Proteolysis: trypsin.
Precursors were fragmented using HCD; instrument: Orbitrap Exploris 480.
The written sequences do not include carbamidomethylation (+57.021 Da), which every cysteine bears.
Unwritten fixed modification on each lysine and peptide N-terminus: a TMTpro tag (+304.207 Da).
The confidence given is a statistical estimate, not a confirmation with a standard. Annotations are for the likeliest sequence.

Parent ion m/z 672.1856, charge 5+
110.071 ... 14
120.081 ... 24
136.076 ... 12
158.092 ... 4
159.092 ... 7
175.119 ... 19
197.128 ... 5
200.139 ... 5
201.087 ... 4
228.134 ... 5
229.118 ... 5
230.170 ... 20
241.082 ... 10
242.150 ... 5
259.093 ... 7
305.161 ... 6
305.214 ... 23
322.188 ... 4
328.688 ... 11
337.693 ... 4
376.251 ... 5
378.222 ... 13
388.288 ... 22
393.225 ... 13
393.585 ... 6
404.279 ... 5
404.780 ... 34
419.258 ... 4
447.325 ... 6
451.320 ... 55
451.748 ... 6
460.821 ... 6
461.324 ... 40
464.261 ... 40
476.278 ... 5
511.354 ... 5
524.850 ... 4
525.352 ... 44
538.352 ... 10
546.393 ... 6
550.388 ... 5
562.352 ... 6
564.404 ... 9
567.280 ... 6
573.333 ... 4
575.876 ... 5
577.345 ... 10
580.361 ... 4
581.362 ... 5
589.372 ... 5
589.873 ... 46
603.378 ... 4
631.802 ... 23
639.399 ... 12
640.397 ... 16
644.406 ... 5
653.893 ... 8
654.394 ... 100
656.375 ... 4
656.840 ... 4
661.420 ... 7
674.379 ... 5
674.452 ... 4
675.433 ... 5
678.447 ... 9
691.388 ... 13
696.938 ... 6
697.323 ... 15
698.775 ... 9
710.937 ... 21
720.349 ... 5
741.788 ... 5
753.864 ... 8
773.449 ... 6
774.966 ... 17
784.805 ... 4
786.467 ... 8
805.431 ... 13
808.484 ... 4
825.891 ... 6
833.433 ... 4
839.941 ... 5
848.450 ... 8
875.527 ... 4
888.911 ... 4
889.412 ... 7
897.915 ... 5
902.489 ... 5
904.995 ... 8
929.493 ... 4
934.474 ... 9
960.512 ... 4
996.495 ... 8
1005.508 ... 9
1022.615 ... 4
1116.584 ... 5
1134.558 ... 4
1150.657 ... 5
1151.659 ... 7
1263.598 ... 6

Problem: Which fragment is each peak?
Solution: 175.119: y1+, 322.188: y2+, 393.225: y3+, 464.261: y4+, 577.345: y5+, 691.388: y6+, 805.431: y7+, 934.474: y8+, 1005.508: y9+, 1134.558: y10+, 1263.598: y11+, 848.450: y12++, 904.995: y13++, 376.251: b1+, 404.780: b2++, 461.324: b3++, 525.352: b4++, 589.873: b5++, 654.394: b6++, 710.937: b7++, 774.966: b8++, 698.775: b10+++, 741.788: b11+++, 784.805: b12+++, 808.484: b13+++, 158.092: y1-NH3+, 305.161: y2-NH3+, 839.941: y12-NH3++, 960.512: y14-NH3++, 581.362: b5-NH3++, 200.139: NL-CO internal, 201.087: EA internal, 228.134: NL internal, 241.082: EE-H2O internal, 242.150: LQ internal, 259.093: EE internal, 546.393: KL internal, 562.352: KE internal, 674.452: KLQ internal, 675.433: LKE internal, 120.081: imm(F), 305.214: tag ion

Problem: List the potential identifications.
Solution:
1) AKLQEEIQLKEEAENNLAAFR	99%

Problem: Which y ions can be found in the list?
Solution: y1, y2, y3, y4, y5, y6, y7, y8, y9, y10, y11, y12 and y13.

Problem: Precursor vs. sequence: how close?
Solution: The calculated value is m/z 672.1857, and the resulting error is -0.2 ppm.